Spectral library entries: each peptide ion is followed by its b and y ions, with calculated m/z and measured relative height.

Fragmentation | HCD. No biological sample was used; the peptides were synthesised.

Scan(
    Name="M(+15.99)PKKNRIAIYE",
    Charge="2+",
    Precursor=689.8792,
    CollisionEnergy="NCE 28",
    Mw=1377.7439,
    productMz=np.array([148.060,245.095,311.124,373.190,386.218,424.208,442.760,478.279,495.245,501.285,503.788,534.821,567.835,608.329,616.353,764.430,771.429,878.473,884.513,955.551,1006.568,1068.635,1134.663,1231.716]),
    int=np.array([64,90,435,90,26,38,51,320,13,38,51,973,833,26,999,26,26,192,26,51,269,102,141,64]),
    label=["y1","b2","y2","b3","b6++","y3","b7++","b8++","y4","b4","y8++","b9++","y9++","y5","b10++","y6","b6","y7","b7","b8","y8","b9","y9","y10"]
)

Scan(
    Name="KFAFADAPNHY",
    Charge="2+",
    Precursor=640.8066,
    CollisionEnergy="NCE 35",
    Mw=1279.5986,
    productMz=np.array([182.081,276.171,319.140,347.208,433.183,494.276,530.236,550.270,565.313,601.273,680.340,716.300,751.377,787.337,934.405,962.473,1005.442,1152.511]),
    int=np.array([179,256,999,231,128,128,897,77,128,589,205,205,231,307,282,307,487,256]),
    label=["y1","b2","y2","b3","y3","b4","y4","b10++","b5","y5","b6","y6","b7","y7","y8","b9","y9","y10"]
)

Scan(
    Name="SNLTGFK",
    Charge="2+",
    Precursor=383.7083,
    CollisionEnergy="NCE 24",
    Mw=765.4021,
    productMz=np.array([147.113,202.082,283.171,294.181,315.166,340.192,351.203,416.214,452.250,473.235,565.334,679.377]),
    int=np.array([260,859,30,110,80,20,789,20,839,10,999,180]),
    label=["y1","b2","y5++","y2","b3","y6++","y3","b4","y4","b5","y5","y6"]
)

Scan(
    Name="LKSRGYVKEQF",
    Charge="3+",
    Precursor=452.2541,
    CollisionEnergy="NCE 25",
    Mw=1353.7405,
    productMz=np.array([166.086,242.186,294.145,353.206,402.740,466.787,531.309,551.282,557.288,595.338,621.336,650.351]),
    int=np.array([110,40,20,20,50,20,50,30,999,90,729,10]),
    label=["y1","b2","y2","b6++","b7++","b8++","b9++","y4","y9++","b10++","y10++","y5"]
)

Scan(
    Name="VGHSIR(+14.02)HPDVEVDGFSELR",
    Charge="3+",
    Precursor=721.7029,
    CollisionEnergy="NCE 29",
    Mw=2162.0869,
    productMz=np.array([175.119,288.203,294.156,381.188,401.228,504.278,507.267,556.802,621.323,651.346,670.857,681.830,708.367,728.371,750.360,756.881,801.448,823.394,835.418,891.960,922.463,935.476,938.453,1004.006,1032.516,1051.505,1150.574,1241.639,1362.654]),
    int=np.array([131,303,333,61,202,50,696,252,837,61,283,545,585,403,61,61,615,757,272,293,484,999,222,50,141,353,272,50,71]),
    label=["y1","y2","b3","b4","b7++","y4","b9++","b10++","b11++","y5","b12++","y12++","y6","b13++","y13++","b14++","b7","y7","y14++","y15++","y8","y16++","b17++","y17++","y18++","y9","y10","b11","y12"]
)

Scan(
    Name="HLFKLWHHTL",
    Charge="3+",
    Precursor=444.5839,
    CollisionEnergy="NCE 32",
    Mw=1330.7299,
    productMz=np.array([132.102,233.150,251.150,320.202,370.208,398.219,467.767,481.772,507.267,526.314,541.301,550.301,639.398,693.347,806.431,825.477,934.526,962.536]),
    int=np.array([869,230,999,200,310,260,140,220,200,130,90,150,80,140,80,80,100,90]),
    label=["y1","y2","b2","b5++","y3","b3","y7++","b7++","y4","b4","y8++","b8++","b5","y5","y6","b6","y7","b7"]
)

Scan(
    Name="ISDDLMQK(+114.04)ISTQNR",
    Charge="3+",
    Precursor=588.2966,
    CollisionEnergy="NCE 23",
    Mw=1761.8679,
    productMz=np.array([175.119,201.123,259.638,289.162,303.154,316.150,359.696,417.220,431.177,480.765,518.268,523.253,544.261,544.794,579.795,605.300,610.314,623.311,666.856,675.302,718.384,724.370,781.883,803.360,825.399,960.522,1045.498,1088.581,1219.621]),
    int=np.array([20,230,10,50,10,30,10,70,120,120,190,110,60,100,70,779,170,30,70,50,230,80,599,50,999,50,110,30,10]),
    label=["y1","b2","y4++","y2","y5++","b3","y6++","y3","b4","y7++","y4","b8++","b5","y8++","b9++","y5","y9++","b10++","y10++","b6","y6","y11++","y12++","b7","y13++","y7","b8","y8","y9"]
)

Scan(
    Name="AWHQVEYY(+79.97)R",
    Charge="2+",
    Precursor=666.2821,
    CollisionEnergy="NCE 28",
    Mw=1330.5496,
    productMz=np.array([175.119,258.124,395.183,523.241,537.724,581.212,630.763,710.255,809.323,937.382,1074.440,1157.445]),
    int=np.array([80,20,230,90,999,50,80,150,340,110,130,20]),
    label=["y1","b2","b3","b4","y7++","y3","y8++","y4","y5","y6","y7","b8"]
)

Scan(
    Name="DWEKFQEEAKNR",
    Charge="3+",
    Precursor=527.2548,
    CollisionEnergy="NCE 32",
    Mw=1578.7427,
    productMz=np.array([175.119,209.132,244.651,289.162,302.114,309.172,373.693,417.257,417.693,431.156,437.723,482.214,488.294,511.257,559.251,575.304,617.337,639.826,706.320,732.865,746.379,834.378,874.438,963.421,1021.506,1092.463]),
    int=np.array([80,20,190,150,360,40,40,190,10,70,60,10,380,400,20,609,290,999,50,40,290,30,130,30,170,10]),
    label=["y1","y3++","y4++","y2","b2","y5++","y6++","y3","b6++","b3","y7++","b7++","y4","y8++","b4","y9++","y5","y10++","b5","y11++","y6","b6","y7","b7","y8","b8"]
)

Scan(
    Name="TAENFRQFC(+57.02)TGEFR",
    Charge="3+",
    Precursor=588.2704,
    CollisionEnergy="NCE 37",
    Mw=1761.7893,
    productMz=np.array([173.092,175.119,322.187,508.251,600.783,609.299,674.317,731.338,769.330,795.860,831.378,847.406,916.398,1044.457]),
    int=np.array([470,270,579,170,60,300,250,569,270,999,300,30,180,150]),
    label=["b2","y1","y2","y4","y9++","y5","y10++","y11++","y6","y12++","y13++","b7","y7","y8"]
)